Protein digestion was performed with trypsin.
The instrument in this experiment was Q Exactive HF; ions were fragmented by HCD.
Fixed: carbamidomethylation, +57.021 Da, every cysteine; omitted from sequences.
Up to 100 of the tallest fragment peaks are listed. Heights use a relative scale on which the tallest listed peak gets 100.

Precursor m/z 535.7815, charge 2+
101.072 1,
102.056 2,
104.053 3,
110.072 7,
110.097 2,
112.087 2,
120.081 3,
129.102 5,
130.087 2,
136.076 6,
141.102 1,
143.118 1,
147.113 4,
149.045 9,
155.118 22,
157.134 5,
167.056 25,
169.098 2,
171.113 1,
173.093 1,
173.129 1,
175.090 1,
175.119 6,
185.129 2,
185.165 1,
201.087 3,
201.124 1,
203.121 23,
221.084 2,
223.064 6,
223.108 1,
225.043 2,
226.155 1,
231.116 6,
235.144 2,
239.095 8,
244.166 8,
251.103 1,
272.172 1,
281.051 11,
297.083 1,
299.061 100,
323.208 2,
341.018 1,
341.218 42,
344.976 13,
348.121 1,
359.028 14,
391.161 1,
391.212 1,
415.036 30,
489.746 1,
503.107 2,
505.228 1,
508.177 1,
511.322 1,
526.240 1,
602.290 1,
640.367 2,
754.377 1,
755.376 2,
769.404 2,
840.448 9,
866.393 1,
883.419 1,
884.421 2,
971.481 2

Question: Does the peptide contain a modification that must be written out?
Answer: No, none to report.

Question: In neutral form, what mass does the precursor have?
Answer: Multiplying (m/z − 1.00728) by 2 gives a neutral mass of 1069.548 Da.

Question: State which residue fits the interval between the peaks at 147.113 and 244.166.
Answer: Difference 97.053, in line with proline (P) (residue mass 97.053).

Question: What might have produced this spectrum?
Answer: VMAEEGLPPK (0.99)

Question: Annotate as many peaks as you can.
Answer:
147.113	y1
244.166	y2
341.218	y3
511.322	y5
640.367	y6
769.404	y7
840.448	y8
971.481	y9
231.116	b2
129.102	y1-H2O
130.087	y1-NH3
226.155	y2-H2O
323.208	y3-H2O
203.121	a2
102.056	Imm-E
104.053	Imm-M

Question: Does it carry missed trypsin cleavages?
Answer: No, none.

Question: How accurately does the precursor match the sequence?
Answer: The m/z calculates to 535.7812, so the error is +0.6 ppm.

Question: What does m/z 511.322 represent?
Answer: Peak m/z 511.322 -> y5: the last 5 residues (GLPPK), charge 1+.